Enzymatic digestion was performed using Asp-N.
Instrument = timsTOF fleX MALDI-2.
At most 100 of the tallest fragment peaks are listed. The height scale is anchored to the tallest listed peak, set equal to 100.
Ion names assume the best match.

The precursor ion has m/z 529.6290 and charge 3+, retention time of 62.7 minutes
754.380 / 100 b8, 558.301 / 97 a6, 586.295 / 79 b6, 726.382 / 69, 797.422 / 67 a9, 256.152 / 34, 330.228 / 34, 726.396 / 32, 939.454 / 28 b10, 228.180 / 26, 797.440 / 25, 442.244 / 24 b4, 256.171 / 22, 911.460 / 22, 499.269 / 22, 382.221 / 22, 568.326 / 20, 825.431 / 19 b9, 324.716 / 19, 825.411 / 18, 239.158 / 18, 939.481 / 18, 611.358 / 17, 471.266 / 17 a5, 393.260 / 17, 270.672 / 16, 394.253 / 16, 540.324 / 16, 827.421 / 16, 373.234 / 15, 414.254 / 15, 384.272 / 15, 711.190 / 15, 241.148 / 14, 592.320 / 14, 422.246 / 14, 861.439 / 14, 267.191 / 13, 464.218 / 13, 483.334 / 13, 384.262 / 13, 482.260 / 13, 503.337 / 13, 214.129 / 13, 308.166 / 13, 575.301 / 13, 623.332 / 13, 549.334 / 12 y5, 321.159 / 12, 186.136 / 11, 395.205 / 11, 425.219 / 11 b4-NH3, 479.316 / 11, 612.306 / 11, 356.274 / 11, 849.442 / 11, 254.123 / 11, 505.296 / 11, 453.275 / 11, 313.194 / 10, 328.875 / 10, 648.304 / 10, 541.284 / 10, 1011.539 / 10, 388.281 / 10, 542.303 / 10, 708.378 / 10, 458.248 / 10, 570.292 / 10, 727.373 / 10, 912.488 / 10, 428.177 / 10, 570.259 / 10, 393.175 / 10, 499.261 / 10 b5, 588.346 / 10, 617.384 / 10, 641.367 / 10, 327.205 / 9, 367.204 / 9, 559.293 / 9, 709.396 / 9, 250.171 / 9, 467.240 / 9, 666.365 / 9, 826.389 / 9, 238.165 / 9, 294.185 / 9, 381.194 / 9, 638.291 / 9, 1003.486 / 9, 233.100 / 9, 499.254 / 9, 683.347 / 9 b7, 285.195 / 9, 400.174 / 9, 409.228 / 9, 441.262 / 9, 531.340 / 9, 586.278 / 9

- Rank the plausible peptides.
  DAVRGSPAANVGVKVF (near certain)

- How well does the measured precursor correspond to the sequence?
  m/z calculated: 529.6265. Resulting error: +4.7 ppm.